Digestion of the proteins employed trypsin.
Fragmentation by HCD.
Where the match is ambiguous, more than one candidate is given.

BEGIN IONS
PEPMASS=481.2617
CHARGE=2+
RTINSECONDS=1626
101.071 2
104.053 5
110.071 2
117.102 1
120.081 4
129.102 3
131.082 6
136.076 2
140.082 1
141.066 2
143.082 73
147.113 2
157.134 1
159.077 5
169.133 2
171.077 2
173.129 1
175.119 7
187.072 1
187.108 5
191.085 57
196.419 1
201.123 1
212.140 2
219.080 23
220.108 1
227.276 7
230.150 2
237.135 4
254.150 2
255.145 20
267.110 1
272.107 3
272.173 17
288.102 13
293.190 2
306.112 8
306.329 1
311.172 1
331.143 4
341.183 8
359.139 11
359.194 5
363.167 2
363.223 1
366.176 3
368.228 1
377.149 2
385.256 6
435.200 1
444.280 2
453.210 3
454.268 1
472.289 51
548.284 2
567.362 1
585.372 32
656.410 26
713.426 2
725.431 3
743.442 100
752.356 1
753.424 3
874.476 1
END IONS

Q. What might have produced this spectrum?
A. SMSAISIPR - 0.99

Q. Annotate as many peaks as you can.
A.
y1: 175.119
y2: 272.173
y3: 385.256
y4: 472.289
y5: 585.372
y5++: 293.190
y6: 656.410
y7: 743.442
y8: 874.476
b2: 219.080
b3: 306.112
b4: 377.149
y2-NH3: 255.145
y3-NH3: 368.228
y5-H2O: 567.362
y7-H2O: 725.431
y7-H2O++: 363.223
b3-H2O: 288.102
b4-H2O: 359.139
a2: 191.085
internal SA-CO: 131.082
internal SA-H2O: 141.066
internal SA: 159.077
internal IS-CO: 173.129
internal IS: 201.123
internal SAIS: 359.194
M immonium: 104.053

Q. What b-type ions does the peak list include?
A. b2, b3 and b4.

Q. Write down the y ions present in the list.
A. y1, y2, y3, y4, y5, y6, y7 and y8.

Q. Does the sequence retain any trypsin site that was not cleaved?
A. There are none.